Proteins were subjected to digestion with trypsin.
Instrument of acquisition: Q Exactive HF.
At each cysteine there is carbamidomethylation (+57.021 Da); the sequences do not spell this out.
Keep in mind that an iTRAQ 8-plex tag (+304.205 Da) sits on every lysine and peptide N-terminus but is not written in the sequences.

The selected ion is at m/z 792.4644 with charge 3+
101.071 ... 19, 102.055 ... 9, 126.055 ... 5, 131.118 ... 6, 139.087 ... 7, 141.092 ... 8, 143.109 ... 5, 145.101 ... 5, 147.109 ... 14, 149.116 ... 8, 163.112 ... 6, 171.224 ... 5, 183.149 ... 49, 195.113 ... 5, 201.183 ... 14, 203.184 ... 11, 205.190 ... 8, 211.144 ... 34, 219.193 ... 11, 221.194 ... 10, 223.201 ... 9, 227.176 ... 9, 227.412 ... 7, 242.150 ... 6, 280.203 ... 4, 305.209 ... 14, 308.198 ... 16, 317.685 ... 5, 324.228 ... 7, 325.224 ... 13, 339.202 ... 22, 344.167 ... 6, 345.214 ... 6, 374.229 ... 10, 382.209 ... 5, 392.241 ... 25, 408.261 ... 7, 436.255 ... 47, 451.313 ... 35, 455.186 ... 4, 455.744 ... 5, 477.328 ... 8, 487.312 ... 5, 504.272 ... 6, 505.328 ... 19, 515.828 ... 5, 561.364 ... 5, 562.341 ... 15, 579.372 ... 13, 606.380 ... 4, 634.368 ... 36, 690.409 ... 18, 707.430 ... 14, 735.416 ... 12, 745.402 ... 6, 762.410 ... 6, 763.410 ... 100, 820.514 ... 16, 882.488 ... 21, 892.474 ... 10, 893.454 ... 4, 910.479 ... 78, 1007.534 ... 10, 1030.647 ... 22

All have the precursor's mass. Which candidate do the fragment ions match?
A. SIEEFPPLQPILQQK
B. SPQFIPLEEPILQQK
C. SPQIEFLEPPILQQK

Answer: A
Per candidate, the matched b and y ions number 12 for A, 7 for B and 7 for C.

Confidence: almost certain, 99%
Identified fragments:
451.313 → y1
579.372 → y2
707.430 → y3
820.514 → y4
1030.647 → y6
515.828 → y6²⁺
392.241 → b1
505.328 → b2
634.368 → b3
763.410 → b4
910.479 → b5
1007.534 → b6
561.364 → y2-H2O
562.341 → y2-NH3
690.409 → y3-NH3
487.312 → b2-H2O
745.402 → b4-H2O
892.474 → b5-H2O
477.328 → a2
735.416 → a4
183.149 → int. PL-CO
195.113 → int. PP
211.144 → int. PL
227.176 → int. IL
242.150 → int. LQ
324.228 → int. PIL
339.202 → int. PLQ
436.255 → int. PPLQ
101.071 → Imm-Q
102.055 → Imm-E
305.209 → tag ion